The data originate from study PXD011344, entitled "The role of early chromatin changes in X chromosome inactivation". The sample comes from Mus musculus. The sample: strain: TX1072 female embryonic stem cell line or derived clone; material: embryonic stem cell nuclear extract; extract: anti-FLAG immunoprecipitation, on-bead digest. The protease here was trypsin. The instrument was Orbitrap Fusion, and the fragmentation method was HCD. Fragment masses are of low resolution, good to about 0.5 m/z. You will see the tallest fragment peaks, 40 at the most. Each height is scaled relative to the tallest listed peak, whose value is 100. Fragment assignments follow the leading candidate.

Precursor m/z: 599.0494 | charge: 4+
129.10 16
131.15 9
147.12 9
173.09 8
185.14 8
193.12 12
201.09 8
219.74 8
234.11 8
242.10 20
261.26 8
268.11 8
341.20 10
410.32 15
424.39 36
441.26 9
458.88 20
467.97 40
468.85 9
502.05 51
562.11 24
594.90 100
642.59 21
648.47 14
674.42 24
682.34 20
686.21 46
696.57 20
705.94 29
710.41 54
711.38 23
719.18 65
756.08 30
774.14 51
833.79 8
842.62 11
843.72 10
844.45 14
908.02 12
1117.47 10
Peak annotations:
m/z 594.90: parent-H2O 4+
m/z 710.41: b6
m/z 774.14: y14 2+
m/z 502.05: y5 or y9 2+
m/z 467.97: b8 2+
m/z 424.39: b7 2+
m/z 562.11: y15 3+
m/z 711.38: b6 iso1
m/z 696.57: b12 2+
m/z 682.34: a6
m/z 129.10: y1-H2O
m/z 844.45: y7
m/z 842.62: y15 2+
m/z 341.20: a3
m/z 1117.47: y10
m/z 147.12: y1
m/z 268.11: b2
m/z 185.14: b3 2+
m/z 234.11: y2
Top hit: [-17.0265]-QRTPMLHSLTQDGTWRPGNSK (firm)
Mods: cyclisation to pyroglutamate on the N-terminus; Formula: C102H161N33O32S; Error: -0.9 ppm; Bonds covered: 10 of 20; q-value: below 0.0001; Protein match: Protein Shroom2 (Shroom2, A2ALU4); Precursor neutral mass: 2392.168 Da